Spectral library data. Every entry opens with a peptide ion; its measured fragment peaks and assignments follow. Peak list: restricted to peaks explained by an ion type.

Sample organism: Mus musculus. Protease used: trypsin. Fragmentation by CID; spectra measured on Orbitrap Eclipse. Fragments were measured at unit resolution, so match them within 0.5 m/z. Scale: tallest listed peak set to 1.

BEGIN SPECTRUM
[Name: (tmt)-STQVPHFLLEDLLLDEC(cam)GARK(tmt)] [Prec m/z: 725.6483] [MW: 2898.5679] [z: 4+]
Mass	rel. int.	Ion
440.27	0.50	b6++
475.12	0.30	y6++
513.78	0.65	b7++
570.54	0.70	b8++
645.31	0.70	b4
702.65	0.44	y10++
759.87	0.30	y11++
805.61	0.32	b12++
824.66	1.00	y12++
842.43	0.44	b20+++
881.13	0.95	y13++
937.73	0.42	y14++
1011.38	0.62	y15++
END SPECTRUM
Match probability: 99%